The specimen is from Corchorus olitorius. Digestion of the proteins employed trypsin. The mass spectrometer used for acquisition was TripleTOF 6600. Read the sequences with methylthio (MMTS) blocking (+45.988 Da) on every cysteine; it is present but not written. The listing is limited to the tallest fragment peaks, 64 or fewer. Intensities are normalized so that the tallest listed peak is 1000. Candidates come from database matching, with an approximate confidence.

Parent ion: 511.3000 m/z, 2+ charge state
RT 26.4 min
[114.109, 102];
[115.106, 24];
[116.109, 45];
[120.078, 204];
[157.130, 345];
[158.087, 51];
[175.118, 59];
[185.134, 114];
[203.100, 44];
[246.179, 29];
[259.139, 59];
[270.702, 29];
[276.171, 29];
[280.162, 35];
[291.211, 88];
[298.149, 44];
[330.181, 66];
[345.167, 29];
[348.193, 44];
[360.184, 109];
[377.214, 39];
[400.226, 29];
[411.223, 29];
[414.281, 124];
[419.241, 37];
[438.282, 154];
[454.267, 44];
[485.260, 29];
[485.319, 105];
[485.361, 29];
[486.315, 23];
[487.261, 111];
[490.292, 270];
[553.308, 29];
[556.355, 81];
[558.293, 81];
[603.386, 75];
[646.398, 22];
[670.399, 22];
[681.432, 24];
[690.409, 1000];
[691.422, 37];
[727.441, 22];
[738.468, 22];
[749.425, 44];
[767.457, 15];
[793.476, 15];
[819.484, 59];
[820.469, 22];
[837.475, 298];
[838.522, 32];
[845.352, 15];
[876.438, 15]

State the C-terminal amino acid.
R (arginine).

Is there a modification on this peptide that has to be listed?
The answer is no.

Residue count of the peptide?
It contains 9 residues.

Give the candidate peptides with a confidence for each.
1. ALFSLITTR (90%)

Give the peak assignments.
120.078	immonium F
157.130	a2
158.087	y1-NH3
175.118	y1
185.134	b2
203.100	internal TT
259.139	y2-NH3
276.171	y2
330.181	internal LFS-H2O
348.193	internal LFS
360.184	y3-NH3
377.214	y3
419.241	b4
490.292	y4
603.386	y5
690.409	y6
691.422	y6 13C
819.484	y7-H2O
820.469	y7-NH3
837.475	y7

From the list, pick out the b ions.
b2 and b4.